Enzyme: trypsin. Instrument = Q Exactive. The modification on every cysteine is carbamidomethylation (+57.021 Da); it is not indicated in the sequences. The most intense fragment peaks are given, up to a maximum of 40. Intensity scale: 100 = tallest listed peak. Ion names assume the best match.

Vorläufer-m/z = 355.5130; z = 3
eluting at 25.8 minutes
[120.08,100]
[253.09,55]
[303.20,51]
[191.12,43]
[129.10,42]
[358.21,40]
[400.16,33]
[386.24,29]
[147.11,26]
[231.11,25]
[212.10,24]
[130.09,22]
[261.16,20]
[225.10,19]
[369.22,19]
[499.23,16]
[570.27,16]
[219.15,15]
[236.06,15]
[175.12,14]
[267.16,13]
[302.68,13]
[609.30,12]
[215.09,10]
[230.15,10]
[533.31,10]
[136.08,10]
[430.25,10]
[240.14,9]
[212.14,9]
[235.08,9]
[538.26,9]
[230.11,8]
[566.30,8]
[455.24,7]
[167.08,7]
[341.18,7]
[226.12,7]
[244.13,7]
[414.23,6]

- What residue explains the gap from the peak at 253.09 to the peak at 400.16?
  The gap comes to 147.07. The residue that fits is phenylalanine (F), residue mass 147.07.

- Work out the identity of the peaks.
  147.11 -> y1; 261.16 -> y2; 358.21 -> y3; 566.30 -> y5; 253.09 -> b2; 400.16 -> b3; 499.23 -> b4; 570.27 -> b5; 129.10 -> y1-H2O; 130.09 -> y1-NH3; 244.13 -> y2-NH3; 341.18 -> y3-NH3; 235.08 -> b2-H2O; 225.10 -> a2; 212.10 -> int. PN; 120.08 -> immonium F

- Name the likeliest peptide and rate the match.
  DHFVAHPNK [0.99]

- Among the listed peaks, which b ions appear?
  b2, b3, b4 and b5.